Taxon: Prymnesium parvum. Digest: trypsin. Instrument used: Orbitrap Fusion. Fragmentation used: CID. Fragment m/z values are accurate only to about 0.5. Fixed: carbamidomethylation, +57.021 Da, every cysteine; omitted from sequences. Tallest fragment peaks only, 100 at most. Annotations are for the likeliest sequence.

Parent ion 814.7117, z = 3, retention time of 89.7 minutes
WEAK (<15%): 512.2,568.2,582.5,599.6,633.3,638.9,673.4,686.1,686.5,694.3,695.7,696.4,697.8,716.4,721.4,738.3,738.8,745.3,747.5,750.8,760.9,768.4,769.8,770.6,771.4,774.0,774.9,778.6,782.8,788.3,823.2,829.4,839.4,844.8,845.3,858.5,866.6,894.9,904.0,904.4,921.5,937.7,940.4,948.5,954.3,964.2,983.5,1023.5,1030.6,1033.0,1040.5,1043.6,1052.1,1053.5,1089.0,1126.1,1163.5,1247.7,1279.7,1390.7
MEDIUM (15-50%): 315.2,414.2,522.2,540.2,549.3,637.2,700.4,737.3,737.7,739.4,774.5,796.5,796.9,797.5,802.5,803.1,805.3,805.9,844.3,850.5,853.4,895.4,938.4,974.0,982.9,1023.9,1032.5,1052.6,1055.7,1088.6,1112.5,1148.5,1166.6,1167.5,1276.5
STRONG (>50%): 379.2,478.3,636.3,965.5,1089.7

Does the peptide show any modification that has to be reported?
Yes. What should be reported: oxidation on M20.

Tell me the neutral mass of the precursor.
With 1.00728 as the proton mass, (m/z − 1.00728) × 3 = 2441.113 Da.

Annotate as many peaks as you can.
{"379.2": "y3 +GM(+15.99)R", "478.3": "y4 +V", "549.3": "y5 +A", "636.3": "y6 +S", "737.3": "y7 +T", "850.5": "y8 +L", "965.5": "y9 +D", "1052.6": "y10 +S", "1166.6": "y11 +N", "1279.7": "y12 +L", "700.4": "b5", "829.4": "b6 +E", "1163.5": "b9 +GNY", "582.5": "b9^2+", "638.9": "b10^2+ +L", "1390.7": "b11 +N", "739.4": "b12^2+ +S", "796.9": "b13^2+ +D", "853.4": "b14^2+ +L", "904.0": "b15^2+ +T", "1032.5": "b18^2+ +SAV", "948.5": "y9-17", "769.8": "y14-18^2+", "1052.1": "b19-18^2+", "858.5": "a7", "637.2": "y6 isotope", "1053.5": "y10 isotope", "1167.5": "y11 isotope"}

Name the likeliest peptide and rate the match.
  LRDWEEGNYLNSDLTSAVGM(+15.99)R	near certain, 99%